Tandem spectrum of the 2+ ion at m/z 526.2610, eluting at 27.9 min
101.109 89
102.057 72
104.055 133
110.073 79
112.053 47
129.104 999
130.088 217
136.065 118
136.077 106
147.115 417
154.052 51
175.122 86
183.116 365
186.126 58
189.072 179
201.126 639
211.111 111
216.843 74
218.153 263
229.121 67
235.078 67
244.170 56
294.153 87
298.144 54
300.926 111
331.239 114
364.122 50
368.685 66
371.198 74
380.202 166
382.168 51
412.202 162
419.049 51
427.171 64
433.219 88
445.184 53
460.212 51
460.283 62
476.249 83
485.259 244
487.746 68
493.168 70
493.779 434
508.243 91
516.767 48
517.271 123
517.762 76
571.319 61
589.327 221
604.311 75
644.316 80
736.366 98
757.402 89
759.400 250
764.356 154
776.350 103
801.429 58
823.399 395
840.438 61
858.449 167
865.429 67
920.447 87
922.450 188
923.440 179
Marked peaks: y1 +K = 147.12, y2 +A = 218.15, y3 +I = 331.24, y4 +E = 460.28, y5 +E = 589.33, y6 +M(ox) = 736.37, y6^2 = 368.69, y7 +S = 823.40, y7^2 = 412.20, b2 +EV = 229.12, y1-18 = 129.10, y1-17 = 130.09, y5-18 = 571.32, y7-64 = 759.40, y7-64^2 = 380.20, b2-18 = 211.11, b3-18 = 298.14, b4-18 = 445.18, a1 = 102.06, a2 = 201.13, int. SM(ox)E = 364.12, int. SM(ox)EE = 493.17, Imm-K = 101.11, Imm-M = 104.06
Matches:
- EVSM(ox)EEIAK | 99%
Mods: oxidation on M4 | Molecular formula: C43H74N10O18S | Calculated mass: 1050.4903 Da | Mass error: +16.3 ppm | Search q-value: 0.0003 | Protein match: Collagenase-like protease (yrrO, A0A1D2LTC6) | Neutral mass: 1050.507 Da
Another precursor seems to contribute: KGPMTEIM(ox)K, 2+, precursor 525.78. Ions: b2 = 186.13, y2 = 294.15, b6 = 644.32, b7 = 757.40, y7 = 865.43, y8 = 922.45

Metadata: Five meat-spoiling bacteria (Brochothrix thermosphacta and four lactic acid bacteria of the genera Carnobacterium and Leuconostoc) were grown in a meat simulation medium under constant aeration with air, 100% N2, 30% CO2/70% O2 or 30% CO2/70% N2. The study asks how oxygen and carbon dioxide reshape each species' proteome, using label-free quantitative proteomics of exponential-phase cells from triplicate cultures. Sample conditions: material: bacterial cells; medium: meat simulation medium; time: exponential growth phase. The proteins had been digested by trypsin. The instrument in this experiment was Q Exactive HF-X; ions were fragmented by HCD.